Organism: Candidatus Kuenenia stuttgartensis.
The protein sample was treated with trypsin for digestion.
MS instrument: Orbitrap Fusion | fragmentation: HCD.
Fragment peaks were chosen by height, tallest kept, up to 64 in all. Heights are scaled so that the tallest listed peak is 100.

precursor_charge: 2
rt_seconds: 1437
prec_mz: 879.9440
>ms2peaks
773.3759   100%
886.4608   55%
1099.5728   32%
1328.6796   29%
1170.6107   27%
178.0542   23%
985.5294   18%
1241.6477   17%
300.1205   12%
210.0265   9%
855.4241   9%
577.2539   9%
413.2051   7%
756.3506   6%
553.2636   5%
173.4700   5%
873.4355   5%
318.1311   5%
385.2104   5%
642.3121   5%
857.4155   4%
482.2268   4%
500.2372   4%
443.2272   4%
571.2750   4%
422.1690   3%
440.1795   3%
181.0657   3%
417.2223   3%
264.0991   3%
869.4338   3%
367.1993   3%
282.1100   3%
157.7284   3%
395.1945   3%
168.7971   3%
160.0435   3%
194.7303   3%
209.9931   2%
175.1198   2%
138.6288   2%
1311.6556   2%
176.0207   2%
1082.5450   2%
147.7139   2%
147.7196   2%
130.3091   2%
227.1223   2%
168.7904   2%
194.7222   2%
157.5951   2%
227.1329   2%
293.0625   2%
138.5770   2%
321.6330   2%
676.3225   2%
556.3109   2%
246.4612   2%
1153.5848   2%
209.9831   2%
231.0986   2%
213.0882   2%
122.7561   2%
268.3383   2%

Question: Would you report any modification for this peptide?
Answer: Yes. The peptide carries the following: carbamidomethylation on C13.

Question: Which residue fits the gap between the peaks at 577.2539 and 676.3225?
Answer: Gap: 99.0686 | Match: valine (V) | Residue mass: 99.0684

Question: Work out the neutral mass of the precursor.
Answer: Mass (neutral) 1757.873 Da, computed as (m/z − 1.00728) × 2.

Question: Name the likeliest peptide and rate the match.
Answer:
  ETSISAANVLPVC[Carbamidomethyl]QNR, probability 99%

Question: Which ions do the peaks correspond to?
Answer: 773.3759 y6, 886.4608 y7, 1099.5728 y9, 1328.6796 y12, 1170.6107 y10, 985.5294 y8, 1241.6477 y11, 300.1205 b3-H2O, 855.4241 b9-H2O, 577.2539 y4, 413.2051 b4-H2O, 756.3506 b8-H2O, 873.4355 b9, 318.1311 b3, 642.3121 b7-H2O, 500.2372 b5-H2O, 571.2750 b6-H2O, 417.2223 y3, 869.4338 y7-NH3, 175.1198 y1, 1311.6556 y12-NH3, 1082.5450 y9-NH3, 676.3225 y5, 1153.5848 y10-NH3, 231.0986 b2, 213.0882 b2-H2O

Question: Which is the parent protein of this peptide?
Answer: Large ribosomal subunit protein uL24 (rplX, Q1Q146, Kuenenia stuttgartiensis), residues 60 to 75.

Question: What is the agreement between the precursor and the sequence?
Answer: Expected m/z 879.9438; deviation +0.2 ppm.

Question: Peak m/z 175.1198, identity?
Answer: The peak at m/z 175.1198 is y1: the last residue (R), charge 1+.